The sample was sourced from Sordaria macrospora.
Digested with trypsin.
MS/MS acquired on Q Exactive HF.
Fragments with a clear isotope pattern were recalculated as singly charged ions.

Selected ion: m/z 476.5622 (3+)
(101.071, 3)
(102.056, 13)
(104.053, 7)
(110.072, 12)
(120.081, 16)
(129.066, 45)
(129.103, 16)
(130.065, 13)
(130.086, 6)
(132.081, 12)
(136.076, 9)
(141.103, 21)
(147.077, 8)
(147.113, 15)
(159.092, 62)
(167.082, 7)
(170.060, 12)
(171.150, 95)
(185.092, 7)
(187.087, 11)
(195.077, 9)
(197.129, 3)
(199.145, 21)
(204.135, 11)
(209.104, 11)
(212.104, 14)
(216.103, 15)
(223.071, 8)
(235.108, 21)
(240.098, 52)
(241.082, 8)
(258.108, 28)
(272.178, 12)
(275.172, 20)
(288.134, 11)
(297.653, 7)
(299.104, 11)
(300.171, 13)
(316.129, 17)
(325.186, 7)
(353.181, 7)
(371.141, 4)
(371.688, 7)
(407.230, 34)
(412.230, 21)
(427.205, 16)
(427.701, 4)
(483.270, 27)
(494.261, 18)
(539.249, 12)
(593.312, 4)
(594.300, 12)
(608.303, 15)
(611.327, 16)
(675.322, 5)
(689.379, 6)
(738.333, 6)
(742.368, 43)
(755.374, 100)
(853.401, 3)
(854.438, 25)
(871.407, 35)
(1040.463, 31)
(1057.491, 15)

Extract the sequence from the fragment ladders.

Neutral mass 1426.665 Da (precursor m/z 476.5622, 3+).

y-ion series, C-terminus onward, starting at 19.018 (water plus a proton):
y1 147.113: +128.095 = K
y2 204.135: +57.022 = G
y3 275.172: +71.037 = A
y4 412.230: +137.058 = H
y5 483.270: +71.040 = A
y6 611.327: +128.057 = Q
y7 742.368: +131.041 = M
y8 871.407: +129.039 = E
y9 1057.491: +186.084 = W
Final y -> MH+: 370.18 = a gap of unknown composition

These singly charged ions give only part of the sequence: {370.18}WEMQAHAGK.

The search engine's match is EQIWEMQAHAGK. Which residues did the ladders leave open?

- EQI: calculated 370.185, observed 370.18
Peptide mass: 1426.666 Da (calculated).

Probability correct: 99%
Fragment annotation:
mz,ion
101.07,imm(Q)
102.06,a1+
104.05,imm(M)
110.07,imm(H)
129.07,internal AG
129.10,y1-H2O+
130.09,y1-NH3+
147.11,y1+
159.09,imm(W)
204.14,y2+
209.10,internal AH
240.10,b2-H2O+
241.08,b2-NH3+
258.11,b2+
272.18,internal IW-CO
275.17,y3+
288.13,internal WE-CO
297.65,y6-NH3++
300.17,internal IW
316.13,internal WE
353.18,b3-H2O+
371.69,y7++
412.23,y4+
427.21,y8-H2O++
427.70,y8-NH3++
483.27,y5+
594.30,y6-NH3+
611.33,y6+
742.37,y7+
853.40,y8-H2O+
871.41,y8+
1040.46,y9-NH3+
1057.49,y9+